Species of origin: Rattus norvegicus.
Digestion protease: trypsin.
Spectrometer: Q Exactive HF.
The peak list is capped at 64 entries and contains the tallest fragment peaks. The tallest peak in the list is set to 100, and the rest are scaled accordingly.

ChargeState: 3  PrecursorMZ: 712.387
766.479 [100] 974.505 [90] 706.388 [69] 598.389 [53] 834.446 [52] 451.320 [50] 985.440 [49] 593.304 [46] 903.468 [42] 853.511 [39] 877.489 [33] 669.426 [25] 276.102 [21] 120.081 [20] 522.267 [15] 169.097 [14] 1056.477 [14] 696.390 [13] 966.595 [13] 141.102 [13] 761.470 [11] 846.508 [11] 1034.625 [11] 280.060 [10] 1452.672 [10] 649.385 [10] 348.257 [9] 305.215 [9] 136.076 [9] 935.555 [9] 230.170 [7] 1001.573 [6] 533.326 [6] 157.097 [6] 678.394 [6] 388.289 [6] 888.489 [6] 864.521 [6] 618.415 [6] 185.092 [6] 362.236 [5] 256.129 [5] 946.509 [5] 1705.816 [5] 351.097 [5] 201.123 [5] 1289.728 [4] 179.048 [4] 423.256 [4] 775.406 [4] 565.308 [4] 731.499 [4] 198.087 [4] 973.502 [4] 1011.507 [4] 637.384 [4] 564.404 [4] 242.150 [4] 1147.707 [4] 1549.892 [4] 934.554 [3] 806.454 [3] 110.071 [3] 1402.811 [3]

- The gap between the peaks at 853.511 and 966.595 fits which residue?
  The step is 113.084; leucine or isoleucine (L/I) has residue mass 113.084 and matches it.

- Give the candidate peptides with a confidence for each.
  {"[+304.2071]-GC[+57.0215]ALQC[+47.9847]AILSPAFK[+304.2071]": 0.90}

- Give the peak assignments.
  451.320 y1
598.389 y2
669.426 y3
766.479 y4
853.511 y5
966.595 y6
362.236 b1
522.267 b2
593.304 b3
706.388 b4
834.446 b5
985.440 b6
1056.477 b7
565.308 a3
678.394 a4
806.454 a5
141.102 int PA-28
157.097 int SP-28
169.097 int PA
185.092 int SP
201.123 int LS
242.150 int LQ
256.129 int SPA
280.060 int QC[+47.9847]
351.097 int QC[+47.9847]A
120.081 imm F
305.215 tag ion

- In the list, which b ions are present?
  b1, b2, b3, b4, b5, b6 and b7.

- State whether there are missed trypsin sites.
  No, none.

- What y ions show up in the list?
  y1, y2, y3, y4, y5 and y6.

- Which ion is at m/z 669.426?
  For m/z 669.426, the assignment is y3: the last 3 residues (AFK), charge 1+.